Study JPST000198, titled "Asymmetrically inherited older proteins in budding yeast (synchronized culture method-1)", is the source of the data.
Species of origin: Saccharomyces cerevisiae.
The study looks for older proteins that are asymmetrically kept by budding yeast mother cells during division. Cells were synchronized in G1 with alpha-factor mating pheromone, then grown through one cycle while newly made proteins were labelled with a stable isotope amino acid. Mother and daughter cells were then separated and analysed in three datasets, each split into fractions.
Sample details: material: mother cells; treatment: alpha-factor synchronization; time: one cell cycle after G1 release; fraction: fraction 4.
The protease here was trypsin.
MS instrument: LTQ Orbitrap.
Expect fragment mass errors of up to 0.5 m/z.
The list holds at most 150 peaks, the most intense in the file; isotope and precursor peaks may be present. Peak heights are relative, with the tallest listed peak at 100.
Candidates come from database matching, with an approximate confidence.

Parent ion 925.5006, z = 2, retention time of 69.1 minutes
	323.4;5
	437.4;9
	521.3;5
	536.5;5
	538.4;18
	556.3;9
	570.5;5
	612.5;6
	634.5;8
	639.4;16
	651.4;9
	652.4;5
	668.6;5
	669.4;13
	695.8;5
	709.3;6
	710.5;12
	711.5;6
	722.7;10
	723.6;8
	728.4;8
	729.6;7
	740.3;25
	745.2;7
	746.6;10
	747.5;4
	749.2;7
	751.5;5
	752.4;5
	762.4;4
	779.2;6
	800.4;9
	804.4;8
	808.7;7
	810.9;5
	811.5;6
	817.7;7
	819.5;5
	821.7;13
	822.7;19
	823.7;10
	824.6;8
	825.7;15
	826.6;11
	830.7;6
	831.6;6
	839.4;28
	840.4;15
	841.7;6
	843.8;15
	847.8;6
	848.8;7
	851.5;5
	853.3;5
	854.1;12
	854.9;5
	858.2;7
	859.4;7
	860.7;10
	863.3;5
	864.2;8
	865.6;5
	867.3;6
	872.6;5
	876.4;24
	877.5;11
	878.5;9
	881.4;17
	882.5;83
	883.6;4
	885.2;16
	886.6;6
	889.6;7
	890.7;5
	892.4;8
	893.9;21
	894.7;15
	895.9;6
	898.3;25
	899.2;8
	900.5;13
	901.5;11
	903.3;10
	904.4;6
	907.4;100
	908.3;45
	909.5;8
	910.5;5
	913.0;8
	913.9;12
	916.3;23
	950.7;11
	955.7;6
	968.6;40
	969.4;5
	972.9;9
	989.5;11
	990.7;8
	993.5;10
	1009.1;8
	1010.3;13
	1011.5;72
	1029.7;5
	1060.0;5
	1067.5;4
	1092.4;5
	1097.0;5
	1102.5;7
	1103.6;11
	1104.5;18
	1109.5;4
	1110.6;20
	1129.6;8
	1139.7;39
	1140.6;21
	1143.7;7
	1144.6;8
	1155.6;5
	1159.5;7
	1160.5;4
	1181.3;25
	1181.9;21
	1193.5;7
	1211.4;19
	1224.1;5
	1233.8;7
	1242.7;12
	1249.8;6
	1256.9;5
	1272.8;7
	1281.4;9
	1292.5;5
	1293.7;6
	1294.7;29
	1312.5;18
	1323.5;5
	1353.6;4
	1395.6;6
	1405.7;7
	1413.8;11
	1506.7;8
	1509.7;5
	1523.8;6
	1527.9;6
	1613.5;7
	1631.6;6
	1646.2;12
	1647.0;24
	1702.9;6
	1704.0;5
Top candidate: VVQTQIAVEGDATTNLGK[Label:13C(6)] (almost certain)
Molecular formula: C72[13C]6H134N22O29; Mass error: -1.2 ppm; Explained intensity: 30%; Bond coverage: 12 of 17; From protein: Acetolactate synthase catalytic subunit, mitochondrial (ILV2, P07342); Location: 416-433; Organism: Saccharomyces cerevisiae; Measured neutral mass: 1848.987 Da
Fragment annotation:
- 882.5: y9
- 1011.5: y10
- 968.6: b9
- 1294.7: y13
- 839.4: b8
- 740.3: b7
- 1110.6: y11
- 1312.5: b13
- 538.4: y5
- 639.4: y6
- 825.7: y8
- 840.4: b8 isotope
- 669.4: b6
- 710.5: y7
- 950.7: b9-H2O
- 1413.8: b14
- 993.5: y10-H2O
- 556.3: b5
- 651.4: b6-H2O
- 437.4: y4
- 1506.7: y15-NH3
- 711.5: y7 isotope
- 1527.9: b15
- 811.5: a8
- 1523.8: y15
- 969.4: b9 isotope
- 1509.7: b15-H2O
- 323.4: y3
- 521.3: y5-NH3
- 883.6: y9 isotope